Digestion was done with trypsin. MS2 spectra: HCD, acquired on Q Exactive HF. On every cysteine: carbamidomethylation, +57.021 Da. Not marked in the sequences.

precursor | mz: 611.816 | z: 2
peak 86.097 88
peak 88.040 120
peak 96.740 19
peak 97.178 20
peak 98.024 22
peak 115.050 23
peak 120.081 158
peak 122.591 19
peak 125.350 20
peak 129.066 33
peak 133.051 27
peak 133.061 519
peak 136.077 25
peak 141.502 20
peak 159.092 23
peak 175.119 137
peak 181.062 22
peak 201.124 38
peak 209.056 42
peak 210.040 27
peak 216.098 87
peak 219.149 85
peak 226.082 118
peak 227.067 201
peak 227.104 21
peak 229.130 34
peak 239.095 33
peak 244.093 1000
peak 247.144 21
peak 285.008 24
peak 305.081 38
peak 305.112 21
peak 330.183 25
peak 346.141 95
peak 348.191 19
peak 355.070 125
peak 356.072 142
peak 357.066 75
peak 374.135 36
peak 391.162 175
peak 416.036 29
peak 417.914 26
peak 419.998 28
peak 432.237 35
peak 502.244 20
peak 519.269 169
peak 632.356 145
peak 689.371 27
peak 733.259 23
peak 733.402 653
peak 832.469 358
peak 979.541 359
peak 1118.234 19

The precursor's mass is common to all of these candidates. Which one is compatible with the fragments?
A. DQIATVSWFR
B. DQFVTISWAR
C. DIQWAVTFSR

B; DQFVTISWAR. b and y ion matches: 3 for A, 9 for B and 1 for C.

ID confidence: 0.99
Peaks accounted for:
- y1, 175.12
- y3, 432.24
- y4, 519.27
- y5, 632.36
- y6, 733.40
- y7, 832.47
- y8, 979.54
- b2, 244.09
- b3, 391.16
- y2-17, 229.13
- y4-17, 502.24
- b2-18, 226.08
- b2-17, 227.07
- b3-17, 374.14
- a1, 88.04
- a2, 216.10
- int VT, 201.12
- int FV-28, 219.15
- int FV, 247.14
- int FVT-18, 330.18
- int FVT, 348.19
- immonium L/I, 86.10
- immonium F, 120.08
- immonium W, 159.09